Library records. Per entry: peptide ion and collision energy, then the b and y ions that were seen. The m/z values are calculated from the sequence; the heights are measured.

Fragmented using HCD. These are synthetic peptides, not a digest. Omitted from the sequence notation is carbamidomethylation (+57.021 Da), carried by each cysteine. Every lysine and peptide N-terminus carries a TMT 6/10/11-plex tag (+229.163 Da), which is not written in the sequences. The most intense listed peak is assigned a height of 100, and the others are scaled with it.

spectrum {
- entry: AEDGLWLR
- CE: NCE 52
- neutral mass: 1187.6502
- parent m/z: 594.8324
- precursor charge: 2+
"m/z","相対強度","帰属"
"175.119","100","y1"
"288.203","12","y2"
"301.207","31","b1"
"430.250","24","b2"
"474.282","6","y3"
"545.277","84","b3"
"587.366","1","y4"
"602.298","79","b4"
"644.388","18","y5"
"715.382","11","b5"
"759.415","2","y6"
}

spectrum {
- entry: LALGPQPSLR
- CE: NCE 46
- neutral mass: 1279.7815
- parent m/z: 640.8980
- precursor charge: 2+
"m/z","相対強度","帰属"
"175.119","66","y1"
"288.203","9","y2"
"343.254","78","b1"
"375.235","2","y3"
"414.291","95","b2"
"472.288","28","y4"
"527.375","49","b3"
"584.397","100","b4"
"600.346","2","y5"
"681.450","2","b5"
"697.399","10","y6"
"754.421","19","y7"
"809.508","14","b6"
"867.505","10","y8"
"938.542","17","y9"
}

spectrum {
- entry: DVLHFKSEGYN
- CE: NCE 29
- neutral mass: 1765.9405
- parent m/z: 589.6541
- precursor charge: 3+
"m/z","相対強度","帰属"
"133.061","40","y1"
"296.124","16","y2"
"345.197","23","b1"
"347.708","89","b4 2+"
"353.146","7","y3"
"421.242","21","b5 2+"
"444.266","26","b2"
"537.277","7","y7 2+"
"557.350","100","b3"
"569.220","7","y5"
"599.871","89","b6 2+"
"605.806","26","y8 2+"
"643.387","14","b7 2+"
"694.409","30","b4"
"707.908","30","b8 2+"
"711.883","5","y10 2+"
"736.419","42","b9 2+"
"817.951","35","b10 2+"
"841.477","4","b5"
"926.478","23","y6"
"1073.547","26","y7"
}

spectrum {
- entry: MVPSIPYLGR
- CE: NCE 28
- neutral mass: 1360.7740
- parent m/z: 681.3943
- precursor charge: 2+
"m/z","相対強度","帰属"
"175.119","15","y1"
"232.140","3","y2"
"345.224","2","y3"
"361.211","51","b1"
"460.279","100","b2"
"501.293","1","y9 2+"
"605.341","13","y5"
"644.364","4","b4"
"718.425","2","y6"
"757.448","27","b5"
"805.457","2","y7"
"902.509","62","y8"
"1001.578","17","y9"
"1017.564","3","b7"
"1130.648","2","b8"
"1187.670","2","b9"
}

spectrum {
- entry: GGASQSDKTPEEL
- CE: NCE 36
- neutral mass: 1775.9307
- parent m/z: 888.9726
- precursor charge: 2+
"m/z","相対強度","帰属"
"287.192","16","b1"
"344.213","13","b2"
"415.250","21","b3"
"487.240","16","y4"
"502.282","16","b4"
"588.288","5","y5"
"595.333","39","b8 2+"
"630.341","18","b5"
"645.856","61","b9 2+"
"717.373","8","b6"
"758.904","32","b11 2+"
"823.425","29","b12 2+"
"832.400","100","b7"
"945.545","29","y6"
"1060.572","5","y7"
"1147.604","5","y8"
"1189.658","5","b8"
"1290.705","3","b9"
"1362.695","5","y10"
}

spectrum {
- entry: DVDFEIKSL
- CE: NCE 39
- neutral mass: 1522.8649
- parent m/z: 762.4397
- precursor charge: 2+
"m/z","相対強度","帰属"
"345.197","73","b1"
"444.266","15","b2"
"559.292","100","b3"
"576.392","34","y3"
"653.376","22","b7 2+"
"689.476","22","y4"
"696.892","10","b8 2+"
"706.361","31","b4"
"818.518","6","y5"
"835.404","70","b5"
"948.488","22","b6"
"965.587","28","y6"
"1080.614","11","y7"
"1179.682","7","y8"
}

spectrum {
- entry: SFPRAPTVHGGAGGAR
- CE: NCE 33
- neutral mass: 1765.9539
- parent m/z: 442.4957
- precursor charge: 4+
"m/z","相対強度","帰属"
"175.119","10","y1"
"216.122","2","y5 2+"
"303.178","3","y3"
"317.202","3","b1"
"327.174","1","y11 3+"
"341.673","34","y8 2+"
"359.216","7","b4 2+"
"360.199","19","y4"
"394.734","5","b5 2+"
"408.235","16","b9 3+"
"427.242","17","b10 3+"
"431.236","12","y5"
"441.731","1","y10 2+"
"446.249","20","b11 3+"
"464.271","7","b2"
"469.928","4","b12 3+"
"488.258","27","y6"
"488.935","4","b13 3+"
"490.257","5","y11 2+"
"493.785","45","b7 2+"
"507.942","4","b14 3+"
"525.776","2","y12 2+"
"543.319","100","b8 2+"
"545.279","91","y7"
"611.848","3","b9 2+"
"682.338","5","y8"
"986.562","2","b7"
}

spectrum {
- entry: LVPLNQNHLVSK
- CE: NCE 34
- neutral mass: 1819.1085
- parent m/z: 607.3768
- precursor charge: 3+
"m/z","相対強度","帰属"
"343.254","14","b1"
"376.276","14","y1"
"406.763","17","y5 2+"
"442.323","50","b2"
"463.308","58","y2"
"463.785","4","y6 2+"
"527.814","2","y7 2+"
"539.375","2","b3"
"562.376","100","y3"
"573.335","61","b8 2+"
"584.835","4","y8 2+"
"629.877","26","b9 2+"
"652.460","15","b4"
"675.460","51","y4"
"679.411","10","b10 2+"
"689.904","14","y10 2+"
"722.927","1","b11 2+"
"739.438","3","y11 2+"
"766.502","12","b5"
"812.519","8","y5"
"894.561","8","b6"
"926.562","3","y6"
"1008.604","22","b7"
}

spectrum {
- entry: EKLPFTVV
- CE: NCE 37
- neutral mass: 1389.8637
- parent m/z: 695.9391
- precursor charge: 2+
"m/z","相対強度","帰属"
"118.086","1","y1"
"217.155","5","y2"
"359.213","7","b1"
"463.807","13","b4 2+"
"537.342","70","b5 2+"
"562.324","4","y5"
"587.865","100","b6 2+"
"637.400","26","b7 2+"
"716.471","11","b2"
"829.555","11","b3"
"1032.666","2","y7"
"1073.676","4","b5"
"1174.724","2","b6"
}

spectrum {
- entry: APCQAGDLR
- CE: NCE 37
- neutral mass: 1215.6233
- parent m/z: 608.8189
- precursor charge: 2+
"m/z","相対強度","帰属"
"175.119","17","y1"
"288.203","100","y2"
"301.207","28","b1"
"398.260","1","b2"
"458.719","2","y8 2+"
"531.289","2","y5"
"558.291","4","b3"
"659.347","3","y6"
"686.349","6","b4"
"757.386","4","b5"
"814.408","2","b6"
"819.378","3","y7"
"916.431","28","y8"
"929.435","45","b7"
}

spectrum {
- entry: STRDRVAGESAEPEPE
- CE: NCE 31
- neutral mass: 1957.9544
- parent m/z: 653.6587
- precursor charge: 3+
"m/z","相対強度","帰属"
"148.060","1","y1"
"245.113","100","y2"
"345.193","2","b4 2+"
"471.209","3","y4"
"601.328","2","b9 2+"
"680.363","3","b11 2+"
"689.378","2","b4"
"744.884","27","b12 2+"
"793.410","3","b13 2+"
"857.932","58","b14 2+"
}

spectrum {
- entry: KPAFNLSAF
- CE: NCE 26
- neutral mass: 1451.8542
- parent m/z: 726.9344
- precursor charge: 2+
"m/z","相対強度","帰属"
"166.086","4","y1"
"237.123","4","y2"
"324.155","2","y3"
"451.797","4","b4 2+"
"508.818","26","b5 2+"
"565.360","56","b6 2+"
"587.428","24","b1"
"608.876","96","b7 2+"
"644.395","100","b8 2+"
"755.518","3","b3"
"866.441","13","y8"
"902.586","5","b4"
"1016.629","7","b5"
"1129.713","8","b6"
"1216.745","5","b7"
}

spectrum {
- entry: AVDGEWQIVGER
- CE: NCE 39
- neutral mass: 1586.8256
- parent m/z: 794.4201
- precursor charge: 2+
"m/z","相対強度","帰属"
"175.119","49","y1"
"301.207","60","b1"
"304.162","2","y2"
"361.183","13","y3"
"400.276","26","b2"
"444.240","10","y7 2+"
"460.251","14","y4"
"515.303","77","b3"
"572.324","11","b4"
"573.336","11","y5"
"701.367","83","b5"
"887.446","57","b6"
"1015.505","54","b7"
"1016.516","18","y8"
"1073.537","100","y9"
"1128.589","14","b8"
"1188.564","25","y10"
"1227.657","6","b9"
"1284.679","3","b10"
"1287.633","22","y11"
}